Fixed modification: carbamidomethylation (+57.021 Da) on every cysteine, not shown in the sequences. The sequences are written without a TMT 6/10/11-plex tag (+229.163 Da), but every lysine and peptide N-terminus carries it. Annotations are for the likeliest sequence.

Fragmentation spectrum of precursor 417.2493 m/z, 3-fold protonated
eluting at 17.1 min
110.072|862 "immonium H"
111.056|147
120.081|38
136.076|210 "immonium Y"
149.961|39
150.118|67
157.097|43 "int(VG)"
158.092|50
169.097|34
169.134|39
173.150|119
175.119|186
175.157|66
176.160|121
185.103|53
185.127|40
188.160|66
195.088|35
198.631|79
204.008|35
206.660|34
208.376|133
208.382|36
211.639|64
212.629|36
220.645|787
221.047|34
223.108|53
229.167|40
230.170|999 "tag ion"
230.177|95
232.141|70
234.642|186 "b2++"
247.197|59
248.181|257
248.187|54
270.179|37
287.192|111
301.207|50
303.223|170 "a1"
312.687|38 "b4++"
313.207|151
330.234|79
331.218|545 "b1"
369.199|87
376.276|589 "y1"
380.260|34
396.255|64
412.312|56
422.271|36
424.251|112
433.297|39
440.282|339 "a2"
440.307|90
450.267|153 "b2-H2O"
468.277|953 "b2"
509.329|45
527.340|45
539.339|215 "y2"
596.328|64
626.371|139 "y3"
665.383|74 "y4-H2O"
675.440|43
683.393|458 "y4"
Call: THVGSYK
Probability: 99%
Molecular formula: C51[13C]8H94N12[15N]2O15; Theoretical neutral mass: 1248.7232 Da; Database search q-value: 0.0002; Species: Homo sapiens

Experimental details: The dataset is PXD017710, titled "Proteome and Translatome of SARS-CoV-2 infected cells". Source species: Homo sapiens. Sample conditions: run type: fraction series; material: cells; fraction: 8. Digest: trypsin. The instrument in this experiment was Q Exactive HF; ions were fragmented by HCD.